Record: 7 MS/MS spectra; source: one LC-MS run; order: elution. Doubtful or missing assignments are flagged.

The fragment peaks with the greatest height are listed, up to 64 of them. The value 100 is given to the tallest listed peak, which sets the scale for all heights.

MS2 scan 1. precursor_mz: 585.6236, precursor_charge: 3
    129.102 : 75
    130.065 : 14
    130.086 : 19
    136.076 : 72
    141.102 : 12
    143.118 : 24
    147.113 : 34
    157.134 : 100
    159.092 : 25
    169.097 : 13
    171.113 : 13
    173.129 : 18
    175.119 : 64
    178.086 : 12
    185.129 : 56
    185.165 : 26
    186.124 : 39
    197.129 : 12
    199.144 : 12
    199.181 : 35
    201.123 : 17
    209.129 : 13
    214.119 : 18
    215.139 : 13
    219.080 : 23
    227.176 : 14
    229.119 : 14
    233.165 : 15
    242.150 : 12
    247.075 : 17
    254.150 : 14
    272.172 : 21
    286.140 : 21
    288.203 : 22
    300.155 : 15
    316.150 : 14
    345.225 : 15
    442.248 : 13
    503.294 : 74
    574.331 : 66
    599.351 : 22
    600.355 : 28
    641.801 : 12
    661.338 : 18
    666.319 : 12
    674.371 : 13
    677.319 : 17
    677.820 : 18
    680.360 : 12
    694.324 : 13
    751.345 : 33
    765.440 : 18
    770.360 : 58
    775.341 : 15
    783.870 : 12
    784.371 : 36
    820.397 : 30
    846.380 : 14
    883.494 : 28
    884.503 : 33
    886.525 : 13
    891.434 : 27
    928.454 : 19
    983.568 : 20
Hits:
#1 KGMSASMVAAM(+15.99)QEQLR at M+1 - 0.25
Peak labels:
    129.102 : 75 (?)
    130.065 : 14 (?)
    130.086 : 19 (?)
    136.076 : 72 (?)
    141.102 : 12 (?)
    143.118 : 24 (?)
    147.113 : 34 (?)
    157.134 : 100 (?)
    159.092 : 25 (?)
    169.097 : 13 (b2-NH3)
    171.113 : 13 (?)
    173.129 : 18 (?)
    175.119 : 64 (y1)
    178.086 : 12 (?)
    185.129 : 56 (?)
    185.165 : 26 (?)
    186.124 : 39 (b2)
    197.129 : 12 (?)
    199.144 : 12 (?)
    199.181 : 35 (?)
    201.123 : 17 (?)
    209.129 : 13 (?)
    214.119 : 18 (?)
    215.139 : 13 (?)
    219.080 : 23 (?)
    227.176 : 14 (?)
    229.119 : 14 (?)
    233.165 : 15 (?)
    242.150 : 12 (?)
    247.075 : 17 (?)
    254.150 : 14 (?)
    272.172 : 21 (?)
    286.140 : 21 (?)
    288.203 : 22 (y2)
    300.155 : 15 (?)
    316.150 : 14 (?)
    345.225 : 15 (?)
    442.248 : 13 (?)
    503.294 : 74 (?)
    574.331 : 66 (?)
    599.351 : 22 (?)
    600.355 : 28 (?)
    641.801 : 12 (?)
    661.338 : 18 (?)
    666.319 : 12 (?)
    674.371 : 13 (?)
    677.319 : 17 (?)
    677.820 : 18 (?)
    680.360 : 12 (?)
    694.324 : 13 (?)
    751.345 : 33 (?)
    765.440 : 18 (?)
    770.360 : 58 (?)
    775.341 : 15 (b8-NH3)
    783.870 : 12 (?)
    784.371 : 36 (?)
    820.397 : 30 (y6)
    846.380 : 14 (b9-NH3)
    883.494 : 28 (?)
    884.503 : 33 (?)
    886.525 : 13 (?)
    891.434 : 27 (y7)
    928.454 : 19 (?)
    983.568 : 20 (?)

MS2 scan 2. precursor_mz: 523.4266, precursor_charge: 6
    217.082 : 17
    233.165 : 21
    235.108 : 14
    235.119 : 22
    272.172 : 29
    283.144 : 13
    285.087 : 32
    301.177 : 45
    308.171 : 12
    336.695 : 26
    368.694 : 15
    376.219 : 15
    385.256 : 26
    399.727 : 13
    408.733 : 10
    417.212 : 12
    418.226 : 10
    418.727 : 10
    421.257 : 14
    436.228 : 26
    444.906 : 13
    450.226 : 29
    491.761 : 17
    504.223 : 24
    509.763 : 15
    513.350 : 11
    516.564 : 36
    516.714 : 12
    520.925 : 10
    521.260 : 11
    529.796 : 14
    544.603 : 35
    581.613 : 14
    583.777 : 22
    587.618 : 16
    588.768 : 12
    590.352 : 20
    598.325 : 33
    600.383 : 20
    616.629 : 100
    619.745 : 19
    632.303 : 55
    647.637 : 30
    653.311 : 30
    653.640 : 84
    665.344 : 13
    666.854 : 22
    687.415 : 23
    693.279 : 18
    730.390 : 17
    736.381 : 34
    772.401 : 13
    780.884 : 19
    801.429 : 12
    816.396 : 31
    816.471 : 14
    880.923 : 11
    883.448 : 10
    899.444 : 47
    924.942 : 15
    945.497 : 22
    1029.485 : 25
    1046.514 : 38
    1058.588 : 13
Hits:
#1 GLHLPM(+15.99)AYFLQSEAC(+125.05)HHLEESSKLPR at M+1 - 0.98
Formula: C139H212N38O41S2
Share of listed intensity explained: 49%
Taxon: Drosophila melanogaster
Order not fixed by the main ion series: G1-H3, P5-M6, L10-Q11, P25-R26
Peak labels:
    217.082 : 17 (SE internal)
    233.165 : 21 (?)
    235.108 : 14 (AY internal)
    235.119 : 22 (?)
    272.172 : 29 (y2)
    283.144 : 13 (?)
    285.087 : 32 (?)
    301.177 : 45 (?)
    308.171 : 12 (b3)
    336.695 : 26 (?)
    368.694 : 15 (b7++)
    376.219 : 15 (?)
    385.256 : 26 (y3)
    399.727 : 13 (y7-H2O++)
    408.733 : 10 (y7++)
    417.212 : 12 (?)
    418.226 : 10 (?)
    418.727 : 10 (?)
    421.257 : 14 (b4)
    436.228 : 26 (?)
    444.906 : 13 (y11+++)
    450.226 : 29 (b8++)
    491.761 : 17 (?)
    504.223 : 24 (?)
    509.763 : 15 (?)
    513.350 : 11 (y4)
    516.564 : 36 (?)
    516.714 : 12 (?)
    520.925 : 10 (y12+++)
    521.260 : 11 (y12+++ 13C)
    529.796 : 14 (y9++)
    544.603 : 35 (y13+++)
    581.613 : 14 (?)
    583.777 : 22 (?)
    587.618 : 16 (y14+++)
    588.768 : 12 (?)
    590.352 : 20 (?)
    598.325 : 33 (y10++)
    600.383 : 20 (y5)
    616.629 : 100 (y15+++)
    619.745 : 19 (?)
    632.303 : 55 (?)
    647.637 : 30 (?)
    653.311 : 30 (?)
    653.640 : 84 (?)
    665.344 : 13 (b6)
    666.854 : 22 (y11++)
    687.415 : 23 (y6)
    693.279 : 18 (?)
    730.390 : 17 (?)
    736.381 : 34 (b7)
    772.401 : 13 (?)
    780.884 : 19 (y12++)
    801.429 : 12 (?)
    816.396 : 31 (y13++)
    816.471 : 14 (?)
    880.923 : 11 (y14++)
    883.448 : 10 (?)
    899.444 : 47 (b8)
    924.942 : 15 (?)
    945.497 : 22 (y8)
    1029.485 : 25 (?)
    1046.514 : 38 (b9)
    1058.588 : 13 (y9)

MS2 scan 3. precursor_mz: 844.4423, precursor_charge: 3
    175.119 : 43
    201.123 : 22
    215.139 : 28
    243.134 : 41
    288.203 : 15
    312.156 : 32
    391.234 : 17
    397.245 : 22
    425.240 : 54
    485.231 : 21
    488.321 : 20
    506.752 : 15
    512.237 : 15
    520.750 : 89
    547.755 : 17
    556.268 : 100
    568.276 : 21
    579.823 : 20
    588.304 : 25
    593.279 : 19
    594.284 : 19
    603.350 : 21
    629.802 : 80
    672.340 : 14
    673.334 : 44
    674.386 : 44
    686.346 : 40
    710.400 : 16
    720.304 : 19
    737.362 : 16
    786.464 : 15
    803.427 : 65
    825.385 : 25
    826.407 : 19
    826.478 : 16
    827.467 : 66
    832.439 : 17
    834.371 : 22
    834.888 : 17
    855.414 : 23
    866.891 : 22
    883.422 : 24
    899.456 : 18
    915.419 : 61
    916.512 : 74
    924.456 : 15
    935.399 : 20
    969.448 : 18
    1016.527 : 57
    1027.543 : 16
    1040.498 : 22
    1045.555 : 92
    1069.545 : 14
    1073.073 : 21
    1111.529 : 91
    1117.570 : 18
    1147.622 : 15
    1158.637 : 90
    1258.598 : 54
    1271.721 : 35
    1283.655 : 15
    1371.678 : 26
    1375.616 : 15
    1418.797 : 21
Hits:
#1 AQNAHAYVNAAFLLELEADNKVK at M+2 - 0.99
Formula: C113H177N31O35
Share of listed intensity explained: 58%
Order not fixed by the main ion series: A1-A4, H5-A6, Y7-V8, N20-K23
Peak labels:
    175.119 : 43 (?)
    201.123 : 22 (?)
    215.139 : 28 (LE-CO internal)
    243.134 : 41 (LE internal)
    288.203 : 15 (?)
    312.156 : 32 (?)
    391.234 : 17 (?)
    397.245 : 22 (?)
    425.240 : 54 (?)
    485.231 : 21 (b9++)
    488.321 : 20 (y4)
    506.752 : 15 (?)
    512.237 : 15 (b10-NH3++)
    520.750 : 89 (b10++)
    547.755 : 17 (b11-NH3++)
    556.268 : 100 (b11++)
    568.276 : 21 (?)
    579.823 : 20 (y10++)
    588.304 : 25 (?)
    593.279 : 19 (b6)
    594.284 : 19 (b6 13C)
    603.350 : 21 (y5)
    629.802 : 80 (b12++)
    672.340 : 14 (?)
    673.334 : 44 (?)
    674.386 : 44 (y6)
    686.346 : 40 (b13++)
    710.400 : 16 (?)
    720.304 : 19 (?)
    737.362 : 16 (?)
    786.464 : 15 (?)
    803.427 : 65 (y7)
    825.385 : 25 (?)
    826.407 : 19 (?)
    826.478 : 16 (?)
    827.467 : 66 (?)
    832.439 : 17 (?)
    834.371 : 22 (?)
    834.888 : 17 (?)
    855.414 : 23 (b8)
    866.891 : 22 (?)
    883.422 : 24 (?)
    899.456 : 18 (?)
    915.419 : 61 (?)
    916.512 : 74 (y8)
    924.456 : 15 (?)
    935.399 : 20 (?)
    969.448 : 18 (b9)
    1016.527 : 57 (?)
    1027.543 : 16 (y9-H2O)
    1040.498 : 22 (b10)
    1045.555 : 92 (y9)
    1069.545 : 14 (?)
    1073.073 : 21 (y19++)
    1111.529 : 91 (b11)
    1117.570 : 18 (?)
    1147.622 : 15 (?)
    1158.637 : 90 (y10)
    1258.598 : 54 (b12)
    1271.721 : 35 (y11)
    1283.655 : 15 (?)
    1371.678 : 26 (b13)
    1375.616 : 15 (?)
    1418.797 : 21 (y12)

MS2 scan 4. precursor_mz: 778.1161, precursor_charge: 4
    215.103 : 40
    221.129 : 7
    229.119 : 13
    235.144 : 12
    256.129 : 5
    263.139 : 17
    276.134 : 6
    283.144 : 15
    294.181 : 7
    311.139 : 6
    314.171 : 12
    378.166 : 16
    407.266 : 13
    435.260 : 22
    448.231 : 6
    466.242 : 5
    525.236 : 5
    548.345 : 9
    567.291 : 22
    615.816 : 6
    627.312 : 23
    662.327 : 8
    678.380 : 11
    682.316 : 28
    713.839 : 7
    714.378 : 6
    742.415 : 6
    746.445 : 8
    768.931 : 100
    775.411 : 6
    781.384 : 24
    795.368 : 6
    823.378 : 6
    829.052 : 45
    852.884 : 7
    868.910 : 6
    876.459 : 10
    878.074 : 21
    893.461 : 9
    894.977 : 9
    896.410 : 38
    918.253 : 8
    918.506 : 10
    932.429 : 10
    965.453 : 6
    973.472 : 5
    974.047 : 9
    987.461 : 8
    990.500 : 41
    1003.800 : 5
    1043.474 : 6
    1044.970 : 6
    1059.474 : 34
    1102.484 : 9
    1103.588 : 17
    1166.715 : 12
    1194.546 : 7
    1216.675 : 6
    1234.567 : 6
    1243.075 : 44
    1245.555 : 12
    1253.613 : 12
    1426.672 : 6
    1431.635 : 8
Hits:
#1 VDVYFPAIDDKKNGDWWYDVDTYQR at M+1 - 0.99
Formula: C144H198N34O44
Share of listed intensity explained: 53%
Taxon: Drosophila melanogaster
Order not fixed by the main ion series: A7-I8, K11-D15, Y23-R25
Peak labels:
    215.103 : 40 (b2)
    221.129 : 7 (?)
    229.119 : 13 (ID internal)
    235.144 : 12 (VY-CO internal)
    256.129 : 5 (?)
    263.139 : 17 (VY internal)
    276.134 : 6 (?)
    283.144 : 15 (YF-CO internal)
    294.181 : 7 (?)
    311.139 : 6 (YF internal)
    314.171 : 12 (b3)
    378.166 : 16 (DVY internal)
    407.266 : 13 (?)
    435.260 : 22 (?)
    448.231 : 6 (y3-H2O)
    466.242 : 5 (y3)
    525.236 : 5 (DVYF internal)
    548.345 : 9 (?)
    567.291 : 22 (y4)
    615.816 : 6 (?)
    627.312 : 23 (?)
    662.327 : 8 (?)
    678.380 : 11 (?)
    682.316 : 28 (y5)
    713.839 : 7 (?)
    714.378 : 6 (?)
    742.415 : 6 (?)
    746.445 : 8 (?)
    768.931 : 100 (?)
    775.411 : 6 (?)
    781.384 : 24 (y6)
    795.368 : 6 (?)
    823.378 : 6 (?)
    829.052 : 45 (y20+++)
    852.884 : 7 (?)
    868.910 : 6 (?)
    876.459 : 10 (?)
    878.074 : 21 (y21+++)
    893.461 : 9 (?)
    894.977 : 9 (?)
    896.410 : 38 (y7)
    918.253 : 8 (?)
    918.506 : 10 (?)
    932.429 : 10 (y22+++)
    965.453 : 6 (y23+++)
    973.472 : 5 (?)
    974.047 : 9 (?)
    987.461 : 8 (y15++)
    990.500 : 41 (?)
    1003.800 : 5 (y24+++)
    1043.474 : 6 (?)
    1044.970 : 6 (y16++)
    1059.474 : 34 (y8)
    1102.484 : 9 (y17++)
    1103.588 : 17 (?)
    1166.715 : 12 (?)
    1194.546 : 7 (y19++)
    1216.675 : 6 (?)
    1234.567 : 6 (y20-NH3++)
    1243.075 : 44 (y20++)
    1245.555 : 12 (y9)
    1253.613 : 12 (?)
    1426.672 : 6 (?)
    1431.635 : 8 (y10)

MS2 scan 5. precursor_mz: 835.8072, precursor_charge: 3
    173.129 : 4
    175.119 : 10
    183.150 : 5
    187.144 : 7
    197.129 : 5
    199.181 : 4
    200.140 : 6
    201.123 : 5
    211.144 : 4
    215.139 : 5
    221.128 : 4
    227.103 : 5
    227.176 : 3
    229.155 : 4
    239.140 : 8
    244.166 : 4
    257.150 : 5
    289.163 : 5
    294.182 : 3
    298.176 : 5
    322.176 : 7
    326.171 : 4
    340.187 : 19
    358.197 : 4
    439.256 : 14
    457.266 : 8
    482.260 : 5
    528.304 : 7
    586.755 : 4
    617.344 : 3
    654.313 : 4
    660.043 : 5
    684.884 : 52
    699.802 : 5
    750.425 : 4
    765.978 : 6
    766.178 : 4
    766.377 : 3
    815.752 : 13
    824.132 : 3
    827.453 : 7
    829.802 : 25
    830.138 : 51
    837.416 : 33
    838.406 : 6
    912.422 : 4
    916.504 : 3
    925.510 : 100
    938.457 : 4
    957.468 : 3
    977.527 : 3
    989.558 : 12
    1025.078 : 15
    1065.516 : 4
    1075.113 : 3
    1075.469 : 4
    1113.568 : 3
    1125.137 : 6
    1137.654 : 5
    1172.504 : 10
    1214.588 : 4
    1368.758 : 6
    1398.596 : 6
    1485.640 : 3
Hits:
#1 (+42.01)-ITTVAKPVGLDPITLLQERENR - 0.35
Peak labels:
    173.129 : 4 (TV-CO internal)
    175.119 : 10 (y1)
    183.150 : 5 (PI-CO internal)
    187.144 : 7 (IT-CO internal)
    197.129 : 5 (PV internal)
    199.181 : 4 (LL-CO internal)
    200.140 : 6 (AK internal)
    201.123 : 5 (TV internal)
    211.144 : 4 (PI internal)
    215.139 : 5 (IT internal)
    221.128 : 4 (?)
    227.103 : 5 (?)
    227.176 : 3 (LL internal)
    229.155 : 4 (a2)
    239.140 : 8 (b2-H2O)
    244.166 : 4 (?)
    257.150 : 5 (b2)
    289.163 : 5 (y2)
    294.182 : 3 (?)
    298.176 : 5 (?)
    322.176 : 7 (?)
    326.171 : 4 (LDP internal)
    340.187 : 19 (b3-H2O)
    358.197 : 4 (b3)
    439.256 : 14 (b4-H2O)
    457.266 : 8 (b4)
    482.260 : 5 (PVGLD internal)
    528.304 : 7 (b5)
    586.755 : 4 (?)
    617.344 : 3 (?)
    654.313 : 4 (?)
    660.043 : 5 (?)
    684.884 : 52 (y11++)
    699.802 : 5 (?)
    750.425 : 4 (y20+++)
    765.978 : 6 (?)
    766.178 : 4 (?)
    766.377 : 3 (?)
    815.752 : 13 (?)
    824.132 : 3 (?)
    827.453 : 7 (y14++)
    829.802 : 25 (precursor-H2O+++)
    830.138 : 51 (precursor-NH3+++)
    837.416 : 33 (?)
    838.406 : 6 (?)
    912.422 : 4 (?)
    916.504 : 3 (y16-H2O++)
    925.510 : 100 (y16++)
    938.457 : 4 (?)
    957.468 : 3 (?)
    977.527 : 3 (?)
    989.558 : 12 (y17++)
    1025.078 : 15 (y18++)
    1065.516 : 4 (?)
    1075.113 : 3 (?)
    1075.469 : 4 (?)
    1113.568 : 3 (?)
    1125.137 : 6 (y20++)
    1137.654 : 5 (b11)
    1172.504 : 10 (?)
    1214.588 : 4 (?)
    1368.758 : 6 (y11)
    1398.596 : 6 (?)
    1485.640 : 3 (?)

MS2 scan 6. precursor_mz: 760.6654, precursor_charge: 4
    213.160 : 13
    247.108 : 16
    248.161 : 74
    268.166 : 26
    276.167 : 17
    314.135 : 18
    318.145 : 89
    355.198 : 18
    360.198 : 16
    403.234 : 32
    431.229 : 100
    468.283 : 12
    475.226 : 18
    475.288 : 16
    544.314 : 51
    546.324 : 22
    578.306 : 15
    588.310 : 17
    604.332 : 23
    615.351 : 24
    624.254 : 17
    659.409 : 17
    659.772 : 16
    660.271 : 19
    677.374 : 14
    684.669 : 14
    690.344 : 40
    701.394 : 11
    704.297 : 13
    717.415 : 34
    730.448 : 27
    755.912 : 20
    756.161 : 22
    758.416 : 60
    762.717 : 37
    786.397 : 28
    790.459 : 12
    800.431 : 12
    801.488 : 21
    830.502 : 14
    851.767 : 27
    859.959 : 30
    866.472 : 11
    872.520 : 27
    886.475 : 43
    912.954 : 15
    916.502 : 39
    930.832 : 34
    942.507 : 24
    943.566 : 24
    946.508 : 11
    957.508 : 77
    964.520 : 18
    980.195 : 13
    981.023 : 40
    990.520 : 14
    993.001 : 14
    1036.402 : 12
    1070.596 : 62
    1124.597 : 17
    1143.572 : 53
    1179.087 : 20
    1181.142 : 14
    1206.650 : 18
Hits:
#1 VLNNHVLSSLELEDRMKQTLLQLDTK at M+2 - 0.99
Formula: C131H225N37O43S
Share of listed intensity explained: 30%
Taxon: Drosophila melanogaster
Order not fixed by the main ion series: E13-T19, Q22-D24, T25-K26
Peak labels:
    213.160 : 13 (b2)
    247.108 : 16 (?)
    248.161 : 74 (y2)
    268.166 : 26 (?)
    276.167 : 17 (?)
    314.135 : 18 (?)
    318.145 : 89 (?)
    355.198 : 18 (?)
    360.198 : 16 (?)
    403.234 : 32 (?)
    431.229 : 100 (?)
    468.283 : 12 (?)
    475.226 : 18 (?)
    475.288 : 16 (?)
    544.314 : 51 (?)
    546.324 : 22 (?)
    578.306 : 15 (b5)
    588.310 : 17 (?)
    604.332 : 23 (y5)
    615.351 : 24 (?)
    624.254 : 17 (?)
    659.409 : 17 (?)
    659.772 : 16 (?)
    660.271 : 19 (?)
    677.374 : 14 (b6)
    684.669 : 14 (?)
    690.344 : 40 (?)
    701.394 : 11 (?)
    704.297 : 13 (?)
    717.415 : 34 (y6)
    730.448 : 27 (?)
    755.912 : 20 (precursor-NH3++++)
    756.161 : 22 (precursor-NH3++++ 13C)
    758.416 : 60 (?)
    762.717 : 37 (?)
    786.397 : 28 (?)
    790.459 : 12 (b7)
    800.431 : 12 (?)
    801.488 : 21 (?)
    830.502 : 14 (y7)
    851.767 : 27 (?)
    859.959 : 30 (y14++)
    866.472 : 11 (y22+++)
    872.520 : 27 (?)
    886.475 : 43 (?)
    912.954 : 15 (?)
    916.502 : 39 (y15++)
    930.832 : 34 (b24+++)
    942.507 : 24 (y24+++)
    943.566 : 24 (?)
    946.508 : 11 (b9-H2O)
    957.508 : 77 (?)
    964.520 : 18 (b9)
    980.195 : 13 (y25+++)
    981.023 : 40 (y16++)
    990.520 : 14 (?)
    993.001 : 14 (?)
    1036.402 : 12 (?)
    1070.596 : 62 (?)
    1124.597 : 17 (y19++)
    1143.572 : 53 (?)
    1179.087 : 20 (?)
    1181.142 : 14 (y20++)
    1206.650 : 18 (b11)

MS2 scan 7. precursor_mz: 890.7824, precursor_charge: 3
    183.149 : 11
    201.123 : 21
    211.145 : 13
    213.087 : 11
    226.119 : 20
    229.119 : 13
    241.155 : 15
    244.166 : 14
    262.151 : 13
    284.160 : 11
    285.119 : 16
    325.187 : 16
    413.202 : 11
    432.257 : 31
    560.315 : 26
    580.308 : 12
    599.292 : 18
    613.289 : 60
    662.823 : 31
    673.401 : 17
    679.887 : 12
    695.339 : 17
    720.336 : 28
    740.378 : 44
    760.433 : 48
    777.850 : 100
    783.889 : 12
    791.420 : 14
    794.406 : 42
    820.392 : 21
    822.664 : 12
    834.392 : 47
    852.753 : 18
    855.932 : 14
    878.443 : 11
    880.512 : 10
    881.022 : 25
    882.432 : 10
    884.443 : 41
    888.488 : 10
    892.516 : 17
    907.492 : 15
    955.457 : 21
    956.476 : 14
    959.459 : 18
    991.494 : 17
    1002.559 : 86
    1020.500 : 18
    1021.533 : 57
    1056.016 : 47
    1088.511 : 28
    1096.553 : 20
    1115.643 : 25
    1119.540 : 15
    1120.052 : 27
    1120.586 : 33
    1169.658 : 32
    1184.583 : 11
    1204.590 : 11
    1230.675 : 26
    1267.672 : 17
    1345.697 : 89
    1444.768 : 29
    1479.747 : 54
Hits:
#1 LSTEKAEAEEHVDDILESLQGLSR at M+1 - 0.99
Formula: C112H185N31O44
Share of listed intensity explained: 58%
Taxon: Drosophila melanogaster
Order not fixed by the main ion series: E4-K5, E7-E9, L16-E17, G21-L22, S23-R24
Peak labels:
    183.149 : 11 (?)
    201.123 : 21 (b2)
    211.145 : 13 (?)
    213.087 : 11 (?)
    226.119 : 20 (?)
    229.119 : 13 (DI internal)
    241.155 : 15 (?)
    244.166 : 14 (?)
    262.151 : 13 (y2)
    284.160 : 11 (b3-H2O)
    285.119 : 16 (?)
    325.187 : 16 (?)
    413.202 : 11 (b4-H2O)
    432.257 : 31 (y4)
    560.315 : 26 (y5)
    580.308 : 12 (?)
    599.292 : 18 (?)
    613.289 : 60 (b11++)
    662.823 : 31 (b12++)
    673.401 : 17 (y6)
    679.887 : 12 (?)
    695.339 : 17 (?)
    720.336 : 28 (b13++)
    740.378 : 44 (?)
    760.433 : 48 (y7)
    777.850 : 100 (b14++)
    783.889 : 12 (?)
    791.420 : 14 (y14++)
    794.406 : 42 (?)
    820.392 : 21 (?)
    822.664 : 12 (?)
    834.392 : 47 (b15++)
    852.753 : 18 (y23+++)
    855.932 : 14 (y15++)
    878.443 : 11 (?)
    880.512 : 10 (?)
    881.022 : 25 (?)
    882.432 : 10 (?)
    884.443 : 41 (precursor-H2O+++)
    888.488 : 10 (?)
    892.516 : 17 (?)
    907.492 : 15 (?)
    955.457 : 21 (b17++)
    956.476 : 14 (?)
    959.459 : 18 (?)
    991.494 : 17 (?)
    1002.559 : 86 (y9)
    1020.500 : 18 (y18++)
    1021.533 : 57 (?)
    1056.016 : 47 (y19++)
    1088.511 : 28 (b10)
    1096.553 : 20 (?)
    1115.643 : 25 (y10)
    1119.540 : 15 (b20++)
    1120.052 : 27 (?)
    1120.586 : 33 (?)
    1169.658 : 32 (?)
    1184.583 : 11 (y21++)
    1204.590 : 11 (b22++)
    1230.675 : 26 (y11)
    1267.672 : 17 (?)
    1345.697 : 89 (y12)
    1444.768 : 29 (y13)
    1479.747 : 54 (?)

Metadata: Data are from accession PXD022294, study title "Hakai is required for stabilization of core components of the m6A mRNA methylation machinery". The sample analysed here came from Drosophila melanogaster. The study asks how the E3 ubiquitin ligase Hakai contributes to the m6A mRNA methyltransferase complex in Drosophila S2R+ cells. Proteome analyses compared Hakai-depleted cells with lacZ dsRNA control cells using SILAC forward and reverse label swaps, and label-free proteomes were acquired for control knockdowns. Sample details: strain: S2R+; material: cells; genotype: control knockdown (lacZ dsRNA). Digestion: trypsin. Mass spectrometer Q Exactive Plus, fragmentation HCD.